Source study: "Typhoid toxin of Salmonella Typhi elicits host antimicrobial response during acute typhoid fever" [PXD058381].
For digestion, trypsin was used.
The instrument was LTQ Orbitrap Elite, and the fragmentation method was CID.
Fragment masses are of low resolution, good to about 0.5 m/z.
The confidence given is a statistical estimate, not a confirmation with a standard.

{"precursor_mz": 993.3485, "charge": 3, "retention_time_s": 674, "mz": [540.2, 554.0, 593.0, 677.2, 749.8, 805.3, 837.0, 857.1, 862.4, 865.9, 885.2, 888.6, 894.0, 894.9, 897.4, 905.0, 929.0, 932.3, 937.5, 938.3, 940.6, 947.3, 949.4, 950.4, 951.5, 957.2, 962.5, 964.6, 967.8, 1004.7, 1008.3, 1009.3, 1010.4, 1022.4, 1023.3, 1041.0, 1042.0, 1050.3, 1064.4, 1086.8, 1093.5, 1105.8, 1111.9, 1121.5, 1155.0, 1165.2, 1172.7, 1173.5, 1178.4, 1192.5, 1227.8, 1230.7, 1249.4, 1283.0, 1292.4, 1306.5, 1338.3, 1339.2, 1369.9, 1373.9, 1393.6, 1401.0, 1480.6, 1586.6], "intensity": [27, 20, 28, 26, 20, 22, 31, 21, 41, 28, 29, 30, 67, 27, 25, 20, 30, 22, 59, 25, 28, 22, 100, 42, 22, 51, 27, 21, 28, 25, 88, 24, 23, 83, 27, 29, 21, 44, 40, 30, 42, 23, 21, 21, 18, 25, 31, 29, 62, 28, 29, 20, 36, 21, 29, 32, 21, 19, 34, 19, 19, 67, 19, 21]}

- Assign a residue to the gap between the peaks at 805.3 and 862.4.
  Subtraction gives 57.1, which matches the residue mass of glycine (G) (57.0).

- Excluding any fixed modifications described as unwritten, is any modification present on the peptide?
  Yes, the peptide is modified: carbamidomethylation on C6, carbamidomethylation on C7, carbamidomethylation on C16, carbamidomethylation on C17, carbamidomethylation on C28 and carbamidomethylation on C29.

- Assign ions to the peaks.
  540.2 is y5; 677.2 is y6; 805.3 is y7; 862.4 is y8; 949.4 is y9; 1064.4 is y10; 1121.5 is y11; 1178.4 is y12; 1338.3 is y13; 749.8 is y14²⁺; 837.0 is y16²⁺; 894.0 is y18²⁺; 937.5 is y19²⁺; 1093.5 is y22²⁺; 1008.3 is b9; 1192.5 is b11; 1249.4 is b12; 1306.5 is b13; 1393.6 is b14; 1480.6 is b15; 1292.4 is b26²⁺; 1401.0 is b28²⁺; 932.3 is y9-NH3; 1041.0 is y21-H2O²⁺; 1283.0 is b26-H2O²⁺; 1050.3 is y21²⁺ or b21-H2O²⁺; 950.4 is y9 isotope; 1009.3 is b9 isotope; 1339.2 is y13 isotope

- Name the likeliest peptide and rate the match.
  LQSSGC(cam)C(cam)SQPSGGSSC(cam)C(cam)GGDSGQHSGGC(cam)C(cam)
Certainty: 99%